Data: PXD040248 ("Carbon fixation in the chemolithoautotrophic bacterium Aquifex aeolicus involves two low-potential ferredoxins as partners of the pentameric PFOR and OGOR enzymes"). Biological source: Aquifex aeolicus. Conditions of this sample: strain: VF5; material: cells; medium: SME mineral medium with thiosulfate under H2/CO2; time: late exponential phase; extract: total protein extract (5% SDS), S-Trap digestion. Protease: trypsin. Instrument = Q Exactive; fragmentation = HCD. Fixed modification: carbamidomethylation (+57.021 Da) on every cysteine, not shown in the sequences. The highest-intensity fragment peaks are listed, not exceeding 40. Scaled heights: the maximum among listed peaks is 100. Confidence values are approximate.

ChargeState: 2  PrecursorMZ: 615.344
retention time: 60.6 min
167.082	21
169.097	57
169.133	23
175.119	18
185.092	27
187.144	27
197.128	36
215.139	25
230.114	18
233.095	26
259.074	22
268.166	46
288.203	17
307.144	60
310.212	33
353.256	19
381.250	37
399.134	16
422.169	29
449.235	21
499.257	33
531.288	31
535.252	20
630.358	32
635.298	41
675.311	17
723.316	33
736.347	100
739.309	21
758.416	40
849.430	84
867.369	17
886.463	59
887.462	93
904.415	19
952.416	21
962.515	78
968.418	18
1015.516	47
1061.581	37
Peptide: APVLITGESGTGK
Posterior probability: 0.90
PTMs: none | Formula: C53H92N14O19 | Species: Aquifex aeolicus | Neutral mass: 1228.673 Da
Identified fragments:
b2 169.097
b3 268.166
PVL internal 310.212
a4 353.256
b4 381.250
y5 449.235
y7 635.298
y8 736.347
y9 849.430
y10 962.515
y11 1061.581
Probably co-isolated: EMTGAGM(+15.99)LDCK, charge 2, m/z 614.75; its peaks: y2 307.144, y3 422.169, y4 535.252, y6 739.309, y8 867.369, y9 968.418